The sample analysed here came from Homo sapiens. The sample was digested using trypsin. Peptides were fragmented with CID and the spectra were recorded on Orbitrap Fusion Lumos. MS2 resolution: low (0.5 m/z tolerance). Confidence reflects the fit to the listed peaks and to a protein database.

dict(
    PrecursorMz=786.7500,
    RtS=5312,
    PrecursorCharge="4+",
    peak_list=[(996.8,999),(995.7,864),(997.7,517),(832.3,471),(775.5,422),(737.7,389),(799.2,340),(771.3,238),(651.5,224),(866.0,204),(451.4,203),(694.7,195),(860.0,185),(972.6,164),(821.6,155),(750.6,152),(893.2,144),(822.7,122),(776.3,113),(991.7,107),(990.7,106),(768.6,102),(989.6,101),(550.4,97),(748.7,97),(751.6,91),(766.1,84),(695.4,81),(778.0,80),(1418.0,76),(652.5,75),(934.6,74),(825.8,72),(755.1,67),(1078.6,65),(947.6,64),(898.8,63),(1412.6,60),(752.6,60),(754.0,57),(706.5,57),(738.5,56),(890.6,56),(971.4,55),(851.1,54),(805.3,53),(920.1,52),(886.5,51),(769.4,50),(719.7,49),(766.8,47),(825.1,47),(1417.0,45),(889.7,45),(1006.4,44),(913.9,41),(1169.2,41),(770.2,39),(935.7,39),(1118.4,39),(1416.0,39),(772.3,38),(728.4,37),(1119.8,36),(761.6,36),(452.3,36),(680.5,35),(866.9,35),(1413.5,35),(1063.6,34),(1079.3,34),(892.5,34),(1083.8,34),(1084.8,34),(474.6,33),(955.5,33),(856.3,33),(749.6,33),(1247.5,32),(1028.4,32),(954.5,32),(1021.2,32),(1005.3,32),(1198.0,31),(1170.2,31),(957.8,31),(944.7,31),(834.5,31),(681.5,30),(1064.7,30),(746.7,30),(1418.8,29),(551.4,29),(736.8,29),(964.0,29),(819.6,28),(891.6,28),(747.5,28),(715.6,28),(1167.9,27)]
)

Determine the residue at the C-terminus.
Lysine, K.

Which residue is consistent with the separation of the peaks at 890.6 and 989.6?
Gap of 99.0 observed, consistent with residue mass 99.1 for valine (V).

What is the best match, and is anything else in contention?
(+304.21)-TATQLAVNK(+304.21)IK(+304.21)EIAVTVK(+304.21) (confidence 99%)

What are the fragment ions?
{"451.4": "y1 +K(+304.21)", "550.4": "y2 +V", "651.5": "y3 +T", "750.6": "y4 +V", "821.6": "y5 +A", "748.7": "y8++ +K(+304.21)EI", "1021.2": "y10++ +K(+304.21)I", "706.5": "b4", "819.6": "b5 +L", "890.6": "b6 +A", "989.6": "b7 +V", "768.6": "b9++ +NK(+304.21)", "825.1": "b10++ +I", "694.7": "b11+++ +K(+304.21)", "737.7": "b12+++ +E", "775.5": "b13+++ +I", "799.2": "b14+++ +A", "832.3": "b15+++ +V", "866.0": "b16+++ +T", "972.6": "b7-NH3", "452.3": "y1 M+1", "551.4": "y2 M+1", "652.5": "y3 M+1", "751.6": "y4 M+1", "891.6": "b6 M+1"}

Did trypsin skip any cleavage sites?
Uncut after K9 and K11; total 2.